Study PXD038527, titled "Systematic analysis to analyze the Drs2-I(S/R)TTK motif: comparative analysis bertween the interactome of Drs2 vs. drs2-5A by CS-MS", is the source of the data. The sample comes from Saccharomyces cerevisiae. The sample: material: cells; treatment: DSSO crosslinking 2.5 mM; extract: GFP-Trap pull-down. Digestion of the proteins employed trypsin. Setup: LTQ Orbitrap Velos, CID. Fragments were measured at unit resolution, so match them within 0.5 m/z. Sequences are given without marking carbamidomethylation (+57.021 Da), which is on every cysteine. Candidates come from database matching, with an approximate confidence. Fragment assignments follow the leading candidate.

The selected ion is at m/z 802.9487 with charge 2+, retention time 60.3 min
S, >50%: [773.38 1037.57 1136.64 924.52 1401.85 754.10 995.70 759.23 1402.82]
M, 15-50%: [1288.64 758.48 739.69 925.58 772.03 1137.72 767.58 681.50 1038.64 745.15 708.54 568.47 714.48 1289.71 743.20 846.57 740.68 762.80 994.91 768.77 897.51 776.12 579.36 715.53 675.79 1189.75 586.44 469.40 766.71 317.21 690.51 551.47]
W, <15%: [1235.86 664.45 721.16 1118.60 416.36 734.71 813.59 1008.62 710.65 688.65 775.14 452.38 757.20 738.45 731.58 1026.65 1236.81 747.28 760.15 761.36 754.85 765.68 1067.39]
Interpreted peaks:
- y3, 317.21
- y4, 416.36
- y5, 579.36
- y6, 708.54
- y8, 924.52
- y9, 1037.57
- y10, 1136.64
- y11, 1235.86
- y14 2+, 767.58
- b5, 469.40
- b6, 568.47
- b7, 681.50
- b9, 897.51
- b10, 1026.65
- b11, 1189.75
- b12, 1288.64
- b13, 1401.85
- y6-H2O, 690.51
- b5-NH3, 452.38
- b6-NH3, 551.47
- b7-NH3, 664.45
- b10-H2O, 1008.62
- y8 13C, 925.58
- y9 13C, 1038.64
- y10 13C, 1137.72
- y11 13C, 1236.81
- b13 13C, 1402.82
Peptide call: ALNAVVLESEYVLGK 0.99
Mods: none
Chemical formula: C73H121N17O23
Precursor error: +0.5 ppm
Share of listed intensity explained: 48%
Taxon: Saccharomyces cerevisiae
Order taken from the database: L2-A4, E8-S9, G14-K15